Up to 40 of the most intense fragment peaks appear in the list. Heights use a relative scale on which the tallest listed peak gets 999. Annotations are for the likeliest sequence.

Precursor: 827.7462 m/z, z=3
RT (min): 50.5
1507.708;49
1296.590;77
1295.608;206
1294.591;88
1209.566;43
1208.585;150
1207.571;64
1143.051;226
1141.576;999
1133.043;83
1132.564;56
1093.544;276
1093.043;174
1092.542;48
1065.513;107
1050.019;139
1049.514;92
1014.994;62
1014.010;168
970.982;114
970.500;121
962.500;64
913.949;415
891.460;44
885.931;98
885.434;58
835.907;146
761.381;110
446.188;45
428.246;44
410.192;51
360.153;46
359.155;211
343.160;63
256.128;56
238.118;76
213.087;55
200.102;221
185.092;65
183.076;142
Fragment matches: [(183.076, "b2-NH3"), (185.092, "int(PS)"), (200.102, "b2"), (238.118, "int(PSA-H2O)"), (256.128, "int(PSA)"), (343.160, "int(PSAS)"), (761.381, "y22³⁺"), (835.907, "y15²⁺"), (885.434, "y16²⁺"), (885.931, "y16²⁺ isotope"), (913.949, "y17²⁺"), (970.500, "y18²⁺"), (1014.010, "y19²⁺"), (1065.513, "y10"), (1093.043, "y21²⁺"), (1093.544, "y21²⁺ isotope"), (1132.564, "y22-H2O²⁺"), (1141.576, "y22²⁺")]
First choice: AQPSASLGVGYRTQPMAAQAASYR
Certainty: good
Precursor mass error: -2.5 ppm; Cleavages seen: 8 of 23; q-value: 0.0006; Protein: RNA-binding protein 14 (Rbm14, Q8C2Q3); Neutral mass: 2480.217 Da
Another precursor seems to contribute: RIITYNEAMDSPDQ, 2+, precursor 826.89. Ions: y3 359.155, y4 446.188, b9 1092.542, b10 1207.571

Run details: The biological material was derived from Mus musculus. Sample conditions: strain: NRAS-mutated mouse melanoma cells; material: cultured melanoma cells; medium: HAM F-12 with 10% fetal bovine serum; extract: anti-ARAF immunoprecipitation, on-bead tryptic digest. Proteins were cut into peptides with trypsin. Instrument: Q Exactive HF-X, HCD.